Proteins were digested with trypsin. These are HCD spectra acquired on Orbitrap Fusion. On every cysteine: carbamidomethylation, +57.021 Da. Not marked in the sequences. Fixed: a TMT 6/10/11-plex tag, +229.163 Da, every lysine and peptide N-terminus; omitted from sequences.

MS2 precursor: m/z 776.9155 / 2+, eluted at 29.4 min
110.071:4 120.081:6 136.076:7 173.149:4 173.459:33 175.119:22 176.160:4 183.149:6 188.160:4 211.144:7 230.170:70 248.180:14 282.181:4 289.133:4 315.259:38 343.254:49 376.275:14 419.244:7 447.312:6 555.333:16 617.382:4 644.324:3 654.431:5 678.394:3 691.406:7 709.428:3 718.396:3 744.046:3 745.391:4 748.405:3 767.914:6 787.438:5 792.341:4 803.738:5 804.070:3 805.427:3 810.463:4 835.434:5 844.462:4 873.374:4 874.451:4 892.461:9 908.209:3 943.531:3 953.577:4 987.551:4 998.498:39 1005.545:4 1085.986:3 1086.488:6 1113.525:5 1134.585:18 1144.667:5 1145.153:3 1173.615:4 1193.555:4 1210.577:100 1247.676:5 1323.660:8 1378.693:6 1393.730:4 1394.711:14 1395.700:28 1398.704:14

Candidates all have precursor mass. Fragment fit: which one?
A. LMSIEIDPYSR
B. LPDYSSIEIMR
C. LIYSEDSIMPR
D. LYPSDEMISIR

(B)

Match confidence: 0.99
Peaks accounted for:
* 136.08 = immonium Y
* 175.12 = y1
* 230.17 = cleaved tag
* 289.13 = y2-NH3
* 315.26 = a1
* 343.25 = b1
* 419.24 = y3
* 555.33 = b3
* 718.40 = b4
* 748.41 = y6
* 767.91 = precursor-H2O²⁺
* 805.43 = b5
* 835.43 = y7
* 874.45 = b6-H2O
* 892.46 = b6
* 998.50 = y8
* 1005.55 = b7
* 1113.53 = y9
* 1134.59 = b8
* 1193.56 = y10-NH3
* 1210.58 = y10
* 1247.68 = b9